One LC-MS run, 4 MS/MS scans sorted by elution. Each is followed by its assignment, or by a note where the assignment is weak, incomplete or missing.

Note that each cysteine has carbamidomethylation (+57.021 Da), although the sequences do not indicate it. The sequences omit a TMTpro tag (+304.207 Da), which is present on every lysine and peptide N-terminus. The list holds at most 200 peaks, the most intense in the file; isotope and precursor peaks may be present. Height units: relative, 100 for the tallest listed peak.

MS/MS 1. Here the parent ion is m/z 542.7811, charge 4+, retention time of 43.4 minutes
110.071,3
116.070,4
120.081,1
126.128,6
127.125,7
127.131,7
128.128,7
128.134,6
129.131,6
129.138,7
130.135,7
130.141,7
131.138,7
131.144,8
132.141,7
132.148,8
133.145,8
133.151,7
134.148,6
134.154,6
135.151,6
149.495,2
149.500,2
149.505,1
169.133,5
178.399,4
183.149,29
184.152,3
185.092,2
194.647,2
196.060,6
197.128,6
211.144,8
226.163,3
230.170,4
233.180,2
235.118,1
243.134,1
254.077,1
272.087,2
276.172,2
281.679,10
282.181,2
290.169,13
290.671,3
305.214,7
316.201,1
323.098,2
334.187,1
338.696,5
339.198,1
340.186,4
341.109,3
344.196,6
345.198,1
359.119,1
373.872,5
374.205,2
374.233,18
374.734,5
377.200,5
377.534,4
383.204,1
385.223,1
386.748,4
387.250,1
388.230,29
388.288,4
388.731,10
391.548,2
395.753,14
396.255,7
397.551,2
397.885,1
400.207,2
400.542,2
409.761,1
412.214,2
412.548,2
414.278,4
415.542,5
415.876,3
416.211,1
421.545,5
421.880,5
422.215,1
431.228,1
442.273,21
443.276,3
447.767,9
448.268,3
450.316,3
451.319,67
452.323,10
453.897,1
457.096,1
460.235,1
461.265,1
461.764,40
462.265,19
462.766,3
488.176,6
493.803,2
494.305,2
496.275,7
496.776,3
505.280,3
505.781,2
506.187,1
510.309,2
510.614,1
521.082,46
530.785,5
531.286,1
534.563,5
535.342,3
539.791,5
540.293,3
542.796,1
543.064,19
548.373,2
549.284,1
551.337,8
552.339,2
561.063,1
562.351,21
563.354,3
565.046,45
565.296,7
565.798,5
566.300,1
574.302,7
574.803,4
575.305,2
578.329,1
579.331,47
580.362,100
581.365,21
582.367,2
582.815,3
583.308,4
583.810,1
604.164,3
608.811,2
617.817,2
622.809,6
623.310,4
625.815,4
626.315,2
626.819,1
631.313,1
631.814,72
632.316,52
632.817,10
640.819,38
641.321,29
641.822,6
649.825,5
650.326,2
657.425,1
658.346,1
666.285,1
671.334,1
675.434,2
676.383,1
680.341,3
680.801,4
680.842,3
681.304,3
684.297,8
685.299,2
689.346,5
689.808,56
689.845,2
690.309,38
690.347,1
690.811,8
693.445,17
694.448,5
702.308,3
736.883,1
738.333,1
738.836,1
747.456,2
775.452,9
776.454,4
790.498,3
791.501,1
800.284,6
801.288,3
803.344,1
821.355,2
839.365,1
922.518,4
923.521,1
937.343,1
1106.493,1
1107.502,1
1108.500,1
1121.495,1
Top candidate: HHPVFS(ph)SSDPLEK 0.60; or HHPVFSS(ph)SDPLEK 0.35
Peak labels, taking the likeliest candidate:
110.071  immonium H
120.081  immonium F
126.128  reporter ion
127.125  reporter ion
127.131  reporter ion
128.128  reporter ion
128.134  reporter ion
129.131  reporter ion
129.138  reporter ion
130.135  reporter ion
130.141  reporter ion
131.138  reporter ion
131.144  reporter ion
132.141  reporter ion
132.148  reporter ion
133.145  reporter ion
133.151  reporter ion
134.148  reporter ion
134.154  reporter ion
135.151  reporter ion
169.133  internal-PV-CO
183.149  internal-PL-CO
184.152  internal-PL-CO isotope
197.128  internal-PV
211.144  internal-PL
226.163  y1²⁺
235.118  internal-HP
243.134  internal-LE
281.679  y2-H2O²⁺
282.181  y2-H2O²⁺ isotope
290.169  b2²⁺
290.671  b2²⁺ isotope
305.214  cleaved tag
334.187  internal-HPV
338.696  b3²⁺
339.198  b3²⁺ isotope
340.186  internal-PLE
344.196  internal-PVF
345.198  internal-PVF isotope
386.748  y4-H2O²⁺
387.250  y4-H2O²⁺ isotope
388.230  b4²⁺
388.731  b4²⁺ isotope
395.753  y4²⁺
396.255  y4²⁺ isotope
414.278  a1
442.273  b1
443.276  b1 isotope
451.319  y1
452.323  y1 isotope
457.096  internal-S(ph)SSD
461.764  b5²⁺
462.265  b5²⁺ isotope
462.766  b5²⁺ 2nd isotope
496.275  b6-H3PO4²⁺
496.776  b6-H3PO4²⁺ isotope
539.791  b7-H3PO4²⁺
540.293  b7-H3PO4²⁺ isotope
551.337  a2
552.339  a2 isotope
562.351  y2-H2O
563.354  y2-H2O isotope
579.331  b2
580.362  y2
581.365  y2 isotope
582.367  y2 2nd isotope
583.308  b8-H3PO4²⁺
583.810  b8-H3PO4²⁺ isotope
640.819  b9-H3PO4²⁺
641.321  b9-H3PO4²⁺ isotope
641.822  b9-H3PO4²⁺ 2nd isotope
675.434  y3-H2O
676.383  b3
680.801  b9-H2O²⁺
681.304  b9-H2O²⁺ isotope
689.346  b10-H3PO4²⁺
689.808  b9²⁺
689.845  b10-H3PO4²⁺ isotope
690.309  b9²⁺ isotope
690.347  b10-H3PO4²⁺ 2nd isotope
690.811  b9²⁺ 2nd isotope
693.445  y3
694.448  y3 isotope
738.333  b10²⁺
738.836  b10²⁺ isotope
747.456  a4
775.452  b4
776.454  b4 isotope
790.498  y4
791.501  y4 isotope
922.518  b5
923.521  b5 isotope

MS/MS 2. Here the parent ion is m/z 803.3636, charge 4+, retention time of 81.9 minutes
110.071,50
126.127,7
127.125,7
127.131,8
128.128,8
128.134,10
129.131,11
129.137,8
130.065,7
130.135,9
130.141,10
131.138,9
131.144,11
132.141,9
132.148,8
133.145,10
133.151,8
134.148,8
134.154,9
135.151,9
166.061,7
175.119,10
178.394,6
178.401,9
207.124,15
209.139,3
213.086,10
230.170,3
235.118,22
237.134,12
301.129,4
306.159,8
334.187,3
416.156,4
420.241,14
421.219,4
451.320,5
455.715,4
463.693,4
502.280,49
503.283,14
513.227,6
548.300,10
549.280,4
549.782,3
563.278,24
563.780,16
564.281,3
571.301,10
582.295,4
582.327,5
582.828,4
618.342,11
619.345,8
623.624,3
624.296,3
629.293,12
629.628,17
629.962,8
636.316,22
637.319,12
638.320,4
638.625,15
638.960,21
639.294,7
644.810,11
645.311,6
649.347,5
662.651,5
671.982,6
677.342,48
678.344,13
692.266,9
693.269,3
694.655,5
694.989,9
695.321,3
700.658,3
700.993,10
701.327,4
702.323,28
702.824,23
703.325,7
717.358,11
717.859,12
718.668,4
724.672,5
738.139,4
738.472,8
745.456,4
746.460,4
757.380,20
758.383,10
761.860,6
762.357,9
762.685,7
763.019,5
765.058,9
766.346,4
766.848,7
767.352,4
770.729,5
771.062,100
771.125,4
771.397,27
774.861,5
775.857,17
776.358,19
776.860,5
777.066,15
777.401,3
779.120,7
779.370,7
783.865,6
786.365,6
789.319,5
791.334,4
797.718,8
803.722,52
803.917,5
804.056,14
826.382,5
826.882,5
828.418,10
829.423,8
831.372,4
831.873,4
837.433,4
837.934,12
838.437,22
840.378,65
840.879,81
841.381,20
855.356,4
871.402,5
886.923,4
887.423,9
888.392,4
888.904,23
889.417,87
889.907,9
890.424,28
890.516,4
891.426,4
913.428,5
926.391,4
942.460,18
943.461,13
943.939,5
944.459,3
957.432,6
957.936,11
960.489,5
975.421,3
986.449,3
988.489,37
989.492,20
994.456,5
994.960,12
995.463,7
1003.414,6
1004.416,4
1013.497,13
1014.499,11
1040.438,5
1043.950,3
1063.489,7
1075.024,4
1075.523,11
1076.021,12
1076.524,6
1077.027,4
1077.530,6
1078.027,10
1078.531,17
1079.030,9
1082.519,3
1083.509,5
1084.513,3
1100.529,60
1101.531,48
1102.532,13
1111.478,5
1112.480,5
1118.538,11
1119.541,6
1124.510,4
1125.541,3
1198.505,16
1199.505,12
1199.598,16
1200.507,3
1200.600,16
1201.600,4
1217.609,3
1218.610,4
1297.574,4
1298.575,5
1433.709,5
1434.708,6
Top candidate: DQEPDVHYDFEPHVSANAWS(ph)PVMR 0.99
Peak labels:
110.071  immonium H
126.127  reporter ion
127.125  reporter ion
127.131  reporter ion
128.128  reporter ion
128.134  reporter ion
129.131  reporter ion
129.137  reporter ion
130.135  reporter ion
130.141  reporter ion
131.138  reporter ion
131.144  reporter ion
132.141  reporter ion
132.148  reporter ion
133.145  reporter ion
133.151  reporter ion
134.148  reporter ion
134.154  reporter ion
135.151  reporter ion
175.119  y1
207.124  internal-PH-CO
209.139  internal-VH-CO
213.086  internal-PD
235.118  internal-PH
237.134  internal-VH
301.129  internal-HY
306.159  y2
334.187  internal-PHV
416.156  internal-HYD
420.241  b1
421.219  internal-PHVS
502.280  y4
503.283  y4 isotope
548.300  b2
563.278  b7²⁺
563.780  b7²⁺ isotope
564.281  b7²⁺ 2nd isotope
571.301  y5-H3PO4
638.625  b13³⁺
638.960  b13³⁺ isotope
639.294  b13³⁺ 2nd isotope
644.810  b8²⁺
645.311  b8²⁺ isotope
649.347  a3
677.342  b3
678.344  b3 isotope
700.658  b15³⁺
702.323  b9²⁺
702.824  b9²⁺ isotope
703.325  b9²⁺ 2nd isotope
717.358  y13-H3PO4²⁺
717.859  y13-H3PO4²⁺ isotope
762.357  b17³⁺
762.685  b17³⁺ isotope
763.019  b17³⁺ 2nd isotope
766.346  y13²⁺
766.848  b10-H2O²⁺
767.352  b10-H2O²⁺ isotope
775.857  b10²⁺
776.358  b10²⁺ isotope
776.860  b10²⁺ 2nd isotope
828.418  y7-H3PO4
829.423  y7-H3PO4 isotope
831.372  b11-H2O²⁺
831.873  b11-H2O²⁺ isotope
840.378  b11²⁺
840.879  b11²⁺ isotope
841.381  b11²⁺ 2nd isotope
855.356  y6
888.392  y22³⁺
888.904  b12²⁺
889.417  b5
890.424  b5 isotope
891.426  b5 2nd isotope
926.391  y7
942.460  y8-H3PO4
943.461  y8-H3PO4 isotope
944.459  y8-H3PO4 2nd isotope
957.432  b13²⁺
957.936  b13²⁺ isotope
960.489  a6
988.489  b6
989.492  b6 isotope
994.456  y17-H3PO4²⁺
1013.497  y9-H3PO4
1014.499  y9-H3PO4 isotope
1040.438  y8
1100.529  y10-H3PO4
1101.531  y10-H3PO4 isotope
1102.532  y10-H3PO4 2nd isotope
1111.478  y9
1112.480  y9 isotope
1125.541  b7
1198.505  y10
1199.505  y10 isotope
1199.598  y11-H3PO4
1200.507  y10 2nd isotope
1200.600  y11-H3PO4 isotope
1201.600  y11-H3PO4 2nd isotope
1297.574  y11
1298.575  y11 isotope
1433.709  y13-H3PO4
1434.708  y13-H3PO4 isotope

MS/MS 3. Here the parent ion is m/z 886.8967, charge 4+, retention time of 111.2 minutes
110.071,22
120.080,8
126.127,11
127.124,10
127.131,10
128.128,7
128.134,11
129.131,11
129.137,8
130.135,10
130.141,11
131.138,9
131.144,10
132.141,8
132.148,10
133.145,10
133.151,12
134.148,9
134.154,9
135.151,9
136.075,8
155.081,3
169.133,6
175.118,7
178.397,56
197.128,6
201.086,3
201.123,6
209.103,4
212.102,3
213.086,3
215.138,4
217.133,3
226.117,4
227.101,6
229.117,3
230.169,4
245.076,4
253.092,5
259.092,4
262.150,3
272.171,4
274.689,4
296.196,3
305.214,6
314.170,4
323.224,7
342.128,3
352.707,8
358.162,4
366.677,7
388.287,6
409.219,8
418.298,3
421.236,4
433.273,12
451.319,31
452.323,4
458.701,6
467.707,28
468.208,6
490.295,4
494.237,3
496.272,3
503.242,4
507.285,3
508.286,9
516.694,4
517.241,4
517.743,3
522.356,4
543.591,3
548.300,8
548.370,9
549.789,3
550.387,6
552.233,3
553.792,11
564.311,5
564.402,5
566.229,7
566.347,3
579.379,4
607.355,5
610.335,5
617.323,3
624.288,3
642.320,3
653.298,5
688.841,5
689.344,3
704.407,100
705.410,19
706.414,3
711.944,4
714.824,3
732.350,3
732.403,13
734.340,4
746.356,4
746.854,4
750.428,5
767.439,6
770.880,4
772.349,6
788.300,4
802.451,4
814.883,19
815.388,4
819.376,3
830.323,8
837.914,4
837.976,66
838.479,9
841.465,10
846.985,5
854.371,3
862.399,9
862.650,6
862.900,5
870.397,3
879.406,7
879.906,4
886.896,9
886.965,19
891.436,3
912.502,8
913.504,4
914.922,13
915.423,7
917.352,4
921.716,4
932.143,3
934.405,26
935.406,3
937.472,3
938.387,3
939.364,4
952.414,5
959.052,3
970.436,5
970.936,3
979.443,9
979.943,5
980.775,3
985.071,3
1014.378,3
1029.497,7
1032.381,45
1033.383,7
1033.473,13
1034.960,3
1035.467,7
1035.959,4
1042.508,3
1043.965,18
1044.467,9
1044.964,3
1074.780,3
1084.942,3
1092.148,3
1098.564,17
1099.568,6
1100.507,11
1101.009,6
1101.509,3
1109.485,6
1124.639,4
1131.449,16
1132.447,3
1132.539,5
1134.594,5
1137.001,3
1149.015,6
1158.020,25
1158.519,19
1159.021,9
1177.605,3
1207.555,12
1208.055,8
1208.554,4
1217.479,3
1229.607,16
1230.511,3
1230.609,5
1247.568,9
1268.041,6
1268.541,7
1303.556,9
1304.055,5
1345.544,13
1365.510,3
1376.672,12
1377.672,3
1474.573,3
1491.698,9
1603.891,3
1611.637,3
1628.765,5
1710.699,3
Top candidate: QDS(ph)DSDVVDIEEAEHDFMGEAHPVVFSR 0.99
Peak labels:
110.071  immonium H
120.080  immonium F
126.127  reporter ion
127.124  reporter ion
127.131  reporter ion
128.128  reporter ion
128.134  reporter ion
129.131  reporter ion
129.137  reporter ion
130.135  reporter ion
130.141  reporter ion
131.138  reporter ion
131.144  reporter ion
132.141  reporter ion
132.148  reporter ion
133.145  reporter ion
133.151  reporter ion
134.148  reporter ion
134.154  reporter ion
135.151  reporter ion
169.133  internal-PV-CO
175.118  y1
197.128  internal-PV
201.086  internal-EA
201.123  internal-DI-CO
209.103  internal-AH
229.117  internal-DI
253.092  internal-HD
259.092  internal-EE
262.150  y2
296.196  internal-PVV
305.214  cleaved tag
314.170  internal-DVV
352.707  y6²⁺
358.162  internal-DIE
409.219  y3
421.236  y7²⁺
433.273  b1
508.286  y4
543.591  y14³⁺
548.300  b2
549.789  y10²⁺
607.355  y5
617.323  b3-H3PO4
653.298  y17³⁺
688.841  y12²⁺
689.344  y12²⁺ isotope
704.407  y6
705.410  y6 isotope
706.414  y6 2nd isotope
732.350  b4-H3PO4
746.356  y13²⁺
746.854  y13²⁺ isotope
772.349  y20³⁺
814.883  y14²⁺
815.388  y14²⁺ isotope
819.376  b5-H3PO4
830.323  b4
841.465  y7
862.399  precursor-H3PO4⁴⁺
862.650  precursor-H3PO4⁴⁺ isotope
862.900  precursor-H3PO4⁴⁺ 2nd isotope
870.397  y15-H2O²⁺
879.406  y15²⁺
879.906  y15²⁺ isotope
886.896  precursor⁴⁺
912.502  y8
913.504  y8 isotope
914.922  y16²⁺
915.423  y16²⁺ isotope
917.352  b5
934.405  b6-H3PO4
935.406  b6-H3PO4 isotope
970.436  y17-H2O²⁺
970.936  y17-H2O²⁺ isotope
979.443  y17²⁺
979.943  y17²⁺ isotope
1014.378  b6-H2O
1032.381  b6
1033.383  b6 isotope
1033.473  b7-H3PO4
1034.960  y18-H2O²⁺
1035.467  y18-H2O²⁺ isotope
1043.965  y18²⁺
1044.467  y18²⁺ isotope
1044.964  y18²⁺ 2nd isotope
1084.942  b16²⁺
1098.564  y10
1099.568  y10 isotope
1100.507  y19²⁺
1101.009  y19²⁺ isotope
1101.509  y19²⁺ 2nd isotope
1109.485  b17-H3PO4²⁺
1131.449  b7
1132.447  b7 isotope
1132.539  b8-H3PO4
1149.015  y20-H2O²⁺
1158.020  y20²⁺
1158.519  y20²⁺ isotope
1159.021  y20²⁺ 2nd isotope
1207.555  y21²⁺
1208.055  y21²⁺ isotope
1208.554  y21²⁺ 2nd isotope
1229.607  y11
1230.511  b8
1230.609  y11 isotope
1247.568  b9-H3PO4
1268.041  b20-H3PO4²⁺
1268.541  b20-H3PO4²⁺ isotope
1303.556  b21-H3PO4²⁺
1304.055  b21-H3PO4²⁺ isotope
1345.544  b9
1376.672  y12
1377.672  y12 isotope
1491.698  y13
1628.765  y14

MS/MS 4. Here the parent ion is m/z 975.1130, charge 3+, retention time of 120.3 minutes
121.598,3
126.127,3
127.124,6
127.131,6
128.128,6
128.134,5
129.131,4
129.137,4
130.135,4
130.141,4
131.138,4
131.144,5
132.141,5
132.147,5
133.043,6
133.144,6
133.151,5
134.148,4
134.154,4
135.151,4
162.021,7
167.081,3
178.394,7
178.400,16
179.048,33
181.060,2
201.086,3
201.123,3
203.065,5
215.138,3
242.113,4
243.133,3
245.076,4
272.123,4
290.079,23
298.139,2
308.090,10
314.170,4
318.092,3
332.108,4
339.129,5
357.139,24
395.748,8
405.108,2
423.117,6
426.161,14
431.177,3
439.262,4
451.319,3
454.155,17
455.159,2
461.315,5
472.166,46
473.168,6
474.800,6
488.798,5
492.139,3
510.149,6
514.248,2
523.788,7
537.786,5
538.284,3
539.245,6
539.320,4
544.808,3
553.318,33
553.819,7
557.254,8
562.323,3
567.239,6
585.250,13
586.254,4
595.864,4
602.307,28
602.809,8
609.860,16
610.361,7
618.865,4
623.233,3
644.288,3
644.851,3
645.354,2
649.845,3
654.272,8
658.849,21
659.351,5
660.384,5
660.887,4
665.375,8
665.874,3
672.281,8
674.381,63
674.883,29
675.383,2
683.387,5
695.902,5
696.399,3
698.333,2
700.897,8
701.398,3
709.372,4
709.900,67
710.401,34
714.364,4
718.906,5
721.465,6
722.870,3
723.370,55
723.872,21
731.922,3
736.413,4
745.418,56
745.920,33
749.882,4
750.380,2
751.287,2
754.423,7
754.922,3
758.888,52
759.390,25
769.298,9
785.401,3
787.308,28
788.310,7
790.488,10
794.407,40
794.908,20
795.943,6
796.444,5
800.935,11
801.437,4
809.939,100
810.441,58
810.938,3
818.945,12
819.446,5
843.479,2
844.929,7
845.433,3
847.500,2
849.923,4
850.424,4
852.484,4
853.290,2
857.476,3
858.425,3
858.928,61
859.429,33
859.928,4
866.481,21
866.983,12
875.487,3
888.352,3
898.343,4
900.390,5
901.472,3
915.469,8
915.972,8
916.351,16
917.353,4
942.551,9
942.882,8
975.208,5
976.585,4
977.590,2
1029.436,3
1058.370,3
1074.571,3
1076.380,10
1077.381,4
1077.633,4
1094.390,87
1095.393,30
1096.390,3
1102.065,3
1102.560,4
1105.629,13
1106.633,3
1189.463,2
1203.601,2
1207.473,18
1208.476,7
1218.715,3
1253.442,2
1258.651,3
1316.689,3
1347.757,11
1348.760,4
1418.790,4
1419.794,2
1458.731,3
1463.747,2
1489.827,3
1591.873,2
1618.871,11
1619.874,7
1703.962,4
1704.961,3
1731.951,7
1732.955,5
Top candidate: RFLS(ph)SVELEAAELPGSDDLSDEC 0.90; or RFLSS(ph)VELEAAELPGSDDLSDEC 0.05
Peak labels, taking the likeliest candidate:
126.127  reporter ion
127.124  reporter ion
127.131  reporter ion
128.128  reporter ion
128.134  reporter ion
129.131  reporter ion
129.137  reporter ion
130.135  reporter ion
130.141  reporter ion
131.138  reporter ion
131.144  reporter ion
132.141  reporter ion
132.147  reporter ion
133.043  immonium C(cam)
133.144  reporter ion
133.151  reporter ion
134.148  reporter ion
134.154  reporter ion
135.151  reporter ion
179.048  y1
201.086  internal-EA
201.123  internal-LS
203.065  internal-SD
215.138  internal-EL-CO
242.113  internal-PGS
243.133  internal-EL
245.076  internal-DE
272.123  internal-EAA
290.079  y2-H2O
308.090  y2
314.170  internal-LEA
318.092  internal-SDD
332.108  internal-SDE
357.139  internal-PGSD
395.748  b4-H3PO4²⁺
405.108  y3-H2O
423.117  y3
431.177  internal-SDDL
439.262  b5-H3PO4²⁺
461.315  b1
472.166  internal-PGSDD
473.168  internal-PGSDD isotope
488.798  b6-H3PO4²⁺
492.139  y4-H2O
510.149  y4
537.786  b6²⁺
538.284  b6²⁺ isotope
553.318  b7-H3PO4²⁺
553.819  b7-H3PO4²⁺ isotope
585.250  internal-PGSDDL
586.254  internal-PGSDDL isotope
602.307  b7²⁺
602.809  b7²⁺ isotope
609.860  b8-H3PO4²⁺
610.361  b8-H3PO4²⁺ isotope
623.233  y5
649.845  b8-H2O²⁺
658.849  b8²⁺
659.351  b8²⁺ isotope
674.381  b9-H3PO4²⁺
674.883  b9-H3PO4²⁺ isotope
675.383  b9-H3PO4²⁺ 2nd isotope
709.900  b10-H3PO4²⁺
710.401  b10-H3PO4²⁺ isotope
714.364  b9-H2O²⁺
721.465  b3
723.370  b9²⁺
723.872  b9²⁺ isotope
745.418  b11-H3PO4²⁺
745.920  b11-H3PO4²⁺ isotope
749.882  b10-H2O²⁺
750.380  b10-H2O²⁺ isotope
758.888  b10²⁺
759.390  b10²⁺ isotope
785.401  b11-H2O²⁺
790.488  b4-H3PO4
794.407  b11²⁺
794.908  b11²⁺ isotope
809.939  b12-H3PO4²⁺
810.441  b12-H3PO4²⁺ isotope
810.938  b12-H3PO4²⁺ 2nd isotope
849.923  b12-H2O²⁺
850.424  b12-H2O²⁺ isotope
853.290  y7
858.928  b12²⁺
859.429  b12²⁺ isotope
859.928  b12²⁺ 2nd isotope
866.481  b13-H3PO4²⁺
866.983  b13-H3PO4²⁺ isotope
915.469  b13²⁺
915.972  b13²⁺ isotope
1074.571  b6
1076.380  y10-H2O
1077.381  y10-H2O isotope
1094.390  y10
1095.393  y10 isotope
1096.390  y10 2nd isotope
1102.065  b18-H3PO4²⁺
1102.560  b18-H3PO4²⁺ isotope
1105.629  b7-H3PO4
1106.633  b7-H3PO4 isotope
1189.463  y11-H2O
1203.601  b7
1207.473  y11
1208.476  y11 isotope
1218.715  b8-H3PO4
1316.689  b8
1347.757  b9-H3PO4
1348.760  b9-H3PO4 isotope
1418.790  b10-H3PO4
1419.794  b10-H3PO4 isotope
1489.827  b11-H3PO4
1618.871  b12-H3PO4
1619.874  b12-H3PO4 isotope
1731.951  b13-H3PO4
1732.955  b13-H3PO4 isotope

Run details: Species of origin: Homo sapiens. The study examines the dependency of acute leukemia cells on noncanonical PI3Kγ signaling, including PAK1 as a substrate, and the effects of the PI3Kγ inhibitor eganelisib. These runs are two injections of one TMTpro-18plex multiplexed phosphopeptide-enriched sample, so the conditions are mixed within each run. Conditions of this sample: extract: phosphopeptide enrichment (Fe-NTA). Protein cleavage by trypsin. Instrument used: Orbitrap Fusion Lumos. Fragmentation used: HCD.